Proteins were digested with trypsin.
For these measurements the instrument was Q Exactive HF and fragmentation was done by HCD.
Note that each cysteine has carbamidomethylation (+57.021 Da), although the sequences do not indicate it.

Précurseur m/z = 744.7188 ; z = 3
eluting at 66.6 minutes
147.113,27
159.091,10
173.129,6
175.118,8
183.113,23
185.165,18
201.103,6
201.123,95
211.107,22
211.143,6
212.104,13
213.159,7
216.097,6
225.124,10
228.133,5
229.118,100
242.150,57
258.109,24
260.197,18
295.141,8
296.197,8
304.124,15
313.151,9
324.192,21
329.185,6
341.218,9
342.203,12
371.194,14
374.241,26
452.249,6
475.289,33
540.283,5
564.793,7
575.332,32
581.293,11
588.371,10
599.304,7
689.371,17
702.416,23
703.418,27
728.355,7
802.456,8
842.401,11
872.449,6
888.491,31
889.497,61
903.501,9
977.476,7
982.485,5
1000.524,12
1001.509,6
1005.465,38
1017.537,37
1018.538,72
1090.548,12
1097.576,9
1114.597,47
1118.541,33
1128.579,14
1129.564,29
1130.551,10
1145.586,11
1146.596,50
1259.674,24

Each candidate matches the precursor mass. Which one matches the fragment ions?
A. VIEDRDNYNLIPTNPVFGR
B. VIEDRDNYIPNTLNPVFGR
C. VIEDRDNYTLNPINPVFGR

Selected: B, VIEDRDNYIPNTLNPVFGR. Matches (b and y ions) = 8 for A, 14 for B and 9 for C.

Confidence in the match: 99%
Peak labels:
175.118: y1
575.332: y5
689.371: y6
802.456: y7
903.501: y8
452.249: y8++
1017.537: y9
1114.597: y10
213.159: b2
342.203: b3
728.355: b6
842.401: b7
1005.465: b8
1118.541: b9
1000.524: y9-NH3
1097.576: y10-NH3
324.192: b3-H2O
599.304: b10-H2O++
185.165: a2
1090.548: a9
295.141: PNT-H2O internal
313.151: PNT internal
Likely also present: EVIQEWNLTNIK (2+), giving y1 147.113, b2 229.118, y2 260.197, y3 374.241, y4 475.289, y5 588.371, y6 702.416, y7 888.491, y9 1145.586